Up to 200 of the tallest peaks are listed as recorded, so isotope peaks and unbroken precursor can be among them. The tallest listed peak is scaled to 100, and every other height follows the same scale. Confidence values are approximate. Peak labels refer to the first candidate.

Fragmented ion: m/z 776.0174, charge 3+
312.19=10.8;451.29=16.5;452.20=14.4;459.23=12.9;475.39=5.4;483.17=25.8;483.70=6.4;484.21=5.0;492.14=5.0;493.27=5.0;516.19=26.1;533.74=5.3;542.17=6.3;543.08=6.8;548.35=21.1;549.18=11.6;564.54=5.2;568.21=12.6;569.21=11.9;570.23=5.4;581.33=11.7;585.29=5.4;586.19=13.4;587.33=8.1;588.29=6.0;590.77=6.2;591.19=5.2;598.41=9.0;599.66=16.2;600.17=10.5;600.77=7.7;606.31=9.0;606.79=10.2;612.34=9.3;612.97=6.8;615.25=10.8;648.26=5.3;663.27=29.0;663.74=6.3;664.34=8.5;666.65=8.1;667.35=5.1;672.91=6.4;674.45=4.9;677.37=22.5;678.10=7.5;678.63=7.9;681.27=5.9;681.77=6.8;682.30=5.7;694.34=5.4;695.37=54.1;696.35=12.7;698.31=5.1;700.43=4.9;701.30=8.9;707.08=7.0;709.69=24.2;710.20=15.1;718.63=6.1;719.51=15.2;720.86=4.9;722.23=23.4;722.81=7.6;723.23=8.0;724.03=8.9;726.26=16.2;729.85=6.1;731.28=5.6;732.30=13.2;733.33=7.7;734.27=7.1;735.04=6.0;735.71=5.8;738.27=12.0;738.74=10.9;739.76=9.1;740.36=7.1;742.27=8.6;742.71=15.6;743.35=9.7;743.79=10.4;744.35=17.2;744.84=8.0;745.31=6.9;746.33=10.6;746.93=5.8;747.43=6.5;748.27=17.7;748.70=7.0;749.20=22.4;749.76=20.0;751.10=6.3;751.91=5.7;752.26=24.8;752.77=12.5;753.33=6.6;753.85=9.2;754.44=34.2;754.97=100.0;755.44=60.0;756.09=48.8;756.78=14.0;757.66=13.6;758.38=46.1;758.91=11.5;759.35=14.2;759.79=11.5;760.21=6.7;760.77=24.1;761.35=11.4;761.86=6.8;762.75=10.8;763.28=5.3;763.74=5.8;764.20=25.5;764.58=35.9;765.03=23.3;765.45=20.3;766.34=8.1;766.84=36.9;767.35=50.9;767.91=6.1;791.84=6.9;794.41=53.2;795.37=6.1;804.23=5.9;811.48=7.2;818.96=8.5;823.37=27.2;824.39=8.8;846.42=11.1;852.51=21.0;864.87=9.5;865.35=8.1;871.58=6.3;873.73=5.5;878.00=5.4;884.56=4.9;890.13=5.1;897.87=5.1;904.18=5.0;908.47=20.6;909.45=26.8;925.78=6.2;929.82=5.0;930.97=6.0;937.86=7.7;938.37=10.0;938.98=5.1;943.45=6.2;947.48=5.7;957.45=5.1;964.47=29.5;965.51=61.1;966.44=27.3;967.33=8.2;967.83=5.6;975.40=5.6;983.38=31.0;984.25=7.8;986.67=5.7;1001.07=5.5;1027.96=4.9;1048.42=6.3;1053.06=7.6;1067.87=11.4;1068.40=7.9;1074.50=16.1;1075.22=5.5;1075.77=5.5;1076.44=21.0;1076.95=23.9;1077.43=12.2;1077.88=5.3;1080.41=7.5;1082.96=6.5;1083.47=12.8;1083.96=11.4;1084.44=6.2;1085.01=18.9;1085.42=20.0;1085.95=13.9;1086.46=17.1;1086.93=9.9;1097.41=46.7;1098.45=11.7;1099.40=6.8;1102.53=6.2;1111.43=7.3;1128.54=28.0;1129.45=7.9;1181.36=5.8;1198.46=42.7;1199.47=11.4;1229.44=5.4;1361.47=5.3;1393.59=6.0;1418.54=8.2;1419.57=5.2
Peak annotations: [(312.19, "y2"), (459.23, "y3"), (516.19, "y4"), (581.33, "b2"), (599.66, "y9^2"), (615.25, "b8^2"), (663.27, "y5"), (667.35, "a3"), (677.37, "b3-18"), (681.27, "y10^2"), (695.37, "b3"), (696.35, "b3+i"), (709.69, "y11^2"), (752.26, "b10^2"), (766.84, "y12^2"), (794.41, "b4"), (795.37, "b4+i"), (823.37, "y6"), (824.39, "y6+i"), (908.47, "b5"), (937.86, "y15^2"), (947.48, "b6-18"), (965.51, "b6"), (966.44, "b6+i"), (983.38, "y7"), (984.25, "y7+i"), (1076.44, "b15^2"), (1097.41, "y8"), (1098.45, "y8+i"), (1128.54, "b7"), (1129.45, "b7+i"), (1198.46, "y9"), (1199.47, "y9+i"), (1361.47, "y10"), (1418.54, "y11"), (1419.57, "y11+i")]
ID: [TMTpro]-FENVNGYTNC[Carbamidomethyl]C[Carbamidomethyl]FGFHR - 99%
Modified residues: a TMTpro tag on the N-terminus, carbamidomethylation on C10 and carbamidomethylation on C11; Calculated monoisotopic mass: 2325.0380 Da; Precursor mass error: -3.3 ppm; Explained intensity: 28%; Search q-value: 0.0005; Source protein: Asparagine synthetase [glutamine-hydrolyzing] (ASNS, P08243); Taxon: Homo sapiens; Stretches of unproven order: none

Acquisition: Taxon: Homo sapiens. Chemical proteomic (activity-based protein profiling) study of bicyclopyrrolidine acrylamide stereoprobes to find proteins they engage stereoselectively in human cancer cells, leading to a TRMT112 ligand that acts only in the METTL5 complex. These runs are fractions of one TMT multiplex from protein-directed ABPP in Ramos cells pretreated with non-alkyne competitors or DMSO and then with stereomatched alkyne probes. Recorded for this sample: strain: Ramos; material: cells; extract: streptavidin enrichment of probe-labelled proteins (protein-directed ABPP); method: TMT multiplex, MS3, Orbitrap; multiplexed conditions: DMSO or competitors FWG-1A, FWG-1B, FWG-2A, FWG-2B (50 µM, 3 h) followed by alkyne probes FWG-3A, FWG-3B, FWG-4A, FWG-4B (10 µM, 1 h); fraction: 10. Proteins were proteolysed with trypsin. Fragmented by CID. The fragment scans are low resolution (about ±0.5 m/z).